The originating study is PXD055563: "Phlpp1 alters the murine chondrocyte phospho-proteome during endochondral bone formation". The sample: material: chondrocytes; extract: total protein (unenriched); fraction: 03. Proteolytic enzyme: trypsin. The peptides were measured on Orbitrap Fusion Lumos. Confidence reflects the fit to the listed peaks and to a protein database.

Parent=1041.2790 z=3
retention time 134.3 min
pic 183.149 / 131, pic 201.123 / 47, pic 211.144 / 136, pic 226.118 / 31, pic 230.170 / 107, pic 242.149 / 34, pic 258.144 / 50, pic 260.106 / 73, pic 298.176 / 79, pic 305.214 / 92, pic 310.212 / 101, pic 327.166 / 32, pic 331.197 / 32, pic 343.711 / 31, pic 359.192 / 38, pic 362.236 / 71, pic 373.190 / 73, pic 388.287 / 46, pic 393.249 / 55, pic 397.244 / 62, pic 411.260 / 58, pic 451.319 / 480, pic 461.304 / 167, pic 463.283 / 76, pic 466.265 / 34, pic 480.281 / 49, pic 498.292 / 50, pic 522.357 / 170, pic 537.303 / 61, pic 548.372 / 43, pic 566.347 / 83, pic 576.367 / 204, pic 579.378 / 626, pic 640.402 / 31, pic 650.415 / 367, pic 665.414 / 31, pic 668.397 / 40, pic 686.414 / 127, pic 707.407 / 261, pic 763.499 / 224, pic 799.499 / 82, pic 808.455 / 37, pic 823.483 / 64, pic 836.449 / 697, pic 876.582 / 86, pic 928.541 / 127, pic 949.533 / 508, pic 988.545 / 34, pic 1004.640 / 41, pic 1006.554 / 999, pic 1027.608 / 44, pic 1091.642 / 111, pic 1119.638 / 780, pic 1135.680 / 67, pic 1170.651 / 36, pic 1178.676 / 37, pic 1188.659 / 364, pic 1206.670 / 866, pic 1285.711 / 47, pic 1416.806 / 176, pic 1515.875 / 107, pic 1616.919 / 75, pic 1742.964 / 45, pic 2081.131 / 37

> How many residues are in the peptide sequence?
25 residues long.

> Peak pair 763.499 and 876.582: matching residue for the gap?
The distance between the peaks is 113.083, which fits the residue mass of leucine or isoleucine (L/I), 113.084.

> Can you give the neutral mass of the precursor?
3120.815 Da, where the mass equals 3 times (m/z − 1.00728).

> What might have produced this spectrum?
1. [TMTpro]-GTLMELGISPIVTSGLIMQLLAGAK[TMTpro]	secure

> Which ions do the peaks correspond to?
1006.554 b7; 1206.670 b9; 1119.638 b8; 836.449 b5; 579.378 y3; 949.533 b6; 451.319 y1; 650.415 y4; 1188.659 b9-H2O; 707.407 b4; 763.499 y5; 576.367 b3; 1416.806 b11; 522.357 y2; 211.144 int(PI); 183.149 int(PI-CO); 1091.642 a8; 1515.875 b12; 310.212 int(PIV); 305.214 intact tag; 876.582 y6; 298.176 int(ISP); 463.283 b2; 1616.919 b13; 260.106 int(MQ); 373.190 int(IMQ); 362.236 b1; 1135.680 y8; 397.244 int(SPIV); 411.260 int(ISPI); 258.144 int(GIS); 498.292 int(PIVTS); 201.123 int(IS); 1285.711 b10-H2O; 1742.964 b15-H2O; 548.372 a3; 1004.640 y7; 359.192 int(TSGL); 808.455 a5; 1178.676 a9; 988.545 b7-H2O; 242.149 int(QL)

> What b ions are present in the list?
b1, b2, b3, b4, b5, b6, b7, b8, b9, b11, b12 and b13.